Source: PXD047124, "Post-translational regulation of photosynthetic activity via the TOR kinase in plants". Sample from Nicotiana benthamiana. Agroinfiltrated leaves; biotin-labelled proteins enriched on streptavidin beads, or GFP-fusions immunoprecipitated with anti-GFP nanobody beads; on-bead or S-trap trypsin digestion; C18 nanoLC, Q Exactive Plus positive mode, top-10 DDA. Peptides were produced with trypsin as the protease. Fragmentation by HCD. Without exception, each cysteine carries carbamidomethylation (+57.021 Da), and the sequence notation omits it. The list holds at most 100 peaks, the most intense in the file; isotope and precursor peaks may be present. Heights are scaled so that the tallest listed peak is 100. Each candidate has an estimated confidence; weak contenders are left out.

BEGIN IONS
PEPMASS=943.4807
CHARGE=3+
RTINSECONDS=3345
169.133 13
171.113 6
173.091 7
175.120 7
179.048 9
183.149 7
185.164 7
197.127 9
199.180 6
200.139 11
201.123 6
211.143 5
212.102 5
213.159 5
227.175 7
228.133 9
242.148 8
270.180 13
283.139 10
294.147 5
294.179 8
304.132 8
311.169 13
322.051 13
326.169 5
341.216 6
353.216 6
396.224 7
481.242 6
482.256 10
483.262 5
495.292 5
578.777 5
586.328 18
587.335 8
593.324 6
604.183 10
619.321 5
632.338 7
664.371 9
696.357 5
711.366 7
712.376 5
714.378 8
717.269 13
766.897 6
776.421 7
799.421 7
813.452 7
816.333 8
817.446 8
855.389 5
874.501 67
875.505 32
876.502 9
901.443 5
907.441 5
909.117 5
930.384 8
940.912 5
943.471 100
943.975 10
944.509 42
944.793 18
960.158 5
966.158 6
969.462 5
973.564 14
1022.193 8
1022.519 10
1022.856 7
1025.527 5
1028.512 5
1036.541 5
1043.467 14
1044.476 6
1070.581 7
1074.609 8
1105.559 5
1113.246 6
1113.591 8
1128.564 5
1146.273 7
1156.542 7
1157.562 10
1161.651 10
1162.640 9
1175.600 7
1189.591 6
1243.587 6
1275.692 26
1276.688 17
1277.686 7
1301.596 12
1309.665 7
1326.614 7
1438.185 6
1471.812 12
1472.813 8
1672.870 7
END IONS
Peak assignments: 294.179 is y2 +FK | 197.127 is y3²⁺ +V | 593.324 is y5 +AE | 664.371 is y6 +A | 874.501 is y8 +PI | 973.564 is y9 +V | 1074.609 is y10 +T | 1161.651 is y11 +S | 1275.692 is y12 +N | 1471.812 is y14 +PV | 1672.870 is y16 +SN | 604.183 is b5 | 717.269 is b6 +I | 816.333 is b7 +V | 930.384 is b8 +N | 1043.467 is b9 +L | 1156.542 is b10 +I | 1243.587 is b11 +S | 311.169 is internal-NPV | 341.216 is internal-NLI | 353.216 is internal-PIAA | 875.505 is y8 isotope | 876.502 is y8 2nd isotope | 1044.476 is b9 isotope | 1276.688 is y12 isotope | 1277.686 is y12 2nd isotope | 1472.813 is y14 isotope
Sequences that fit: {"CCPN[Deamidated]AIVNLISNPVNSTVPIAAEVFK": 0.95}
Modifications: deamidation on N4; Chemical formula: C124H202N32O39S2; Error: -1.6 ppm; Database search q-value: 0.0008; Neutral mass: 2827.420 Da